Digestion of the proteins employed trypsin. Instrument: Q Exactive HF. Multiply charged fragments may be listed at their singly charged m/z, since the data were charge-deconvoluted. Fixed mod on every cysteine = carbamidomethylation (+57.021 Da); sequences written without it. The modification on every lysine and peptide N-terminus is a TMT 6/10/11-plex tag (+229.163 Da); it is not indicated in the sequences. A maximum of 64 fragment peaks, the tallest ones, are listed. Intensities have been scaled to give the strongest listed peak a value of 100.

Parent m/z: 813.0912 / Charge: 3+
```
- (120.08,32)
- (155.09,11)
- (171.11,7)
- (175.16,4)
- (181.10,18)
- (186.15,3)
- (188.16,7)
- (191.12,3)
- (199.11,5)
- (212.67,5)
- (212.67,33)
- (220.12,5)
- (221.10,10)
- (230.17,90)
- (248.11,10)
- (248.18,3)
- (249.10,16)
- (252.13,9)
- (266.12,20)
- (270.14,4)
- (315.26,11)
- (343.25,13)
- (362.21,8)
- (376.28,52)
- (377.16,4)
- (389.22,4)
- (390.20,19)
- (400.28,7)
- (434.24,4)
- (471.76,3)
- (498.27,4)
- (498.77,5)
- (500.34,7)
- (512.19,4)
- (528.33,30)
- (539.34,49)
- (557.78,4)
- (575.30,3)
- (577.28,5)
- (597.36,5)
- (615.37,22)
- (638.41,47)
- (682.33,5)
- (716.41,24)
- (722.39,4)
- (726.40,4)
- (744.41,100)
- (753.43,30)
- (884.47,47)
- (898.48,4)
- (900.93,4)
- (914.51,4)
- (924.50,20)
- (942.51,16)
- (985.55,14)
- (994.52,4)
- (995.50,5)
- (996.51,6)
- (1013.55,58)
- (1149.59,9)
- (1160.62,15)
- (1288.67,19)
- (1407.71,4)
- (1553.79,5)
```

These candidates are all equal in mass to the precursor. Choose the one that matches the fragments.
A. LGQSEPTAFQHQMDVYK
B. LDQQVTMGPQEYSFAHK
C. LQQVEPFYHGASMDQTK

Option: A; peptide: LGQSEPTAFQHQMDVYK. Matching the b and y ions to the spectrum gives 17 for A, 3 for B and 2 for C.

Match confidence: almost certain, 99%
Matched peaks:
376.28: y1
539.34: y2
638.41: y3
753.43: y4
884.47: y5
1149.59: y7
575.30: y7^2
343.25: b1
400.28: b2
528.33: b3
615.37: b4
744.41: b5
942.51: b7
1013.55: b8
1160.62: b9
1288.67: b10
1553.79: b12
994.52: y6-H2O
995.50: y6-NH3
597.36: b4-H2O
726.40: b5-H2O
924.50: b7-H2O
1407.71: b11-H2O
315.26: a1
500.34: a3
716.41: a5
914.51: a7
985.55: a8
171.11: internal PT-CO
181.10: internal PT-H2O
199.11: internal PT
252.13: internal PTA-H2O
266.12: internal QH
270.14: internal PTA
512.19: internal HQMD
682.33: internal PTAFQH
120.08: immonium F
230.17: intact tag
996.51: y6-NH3 13C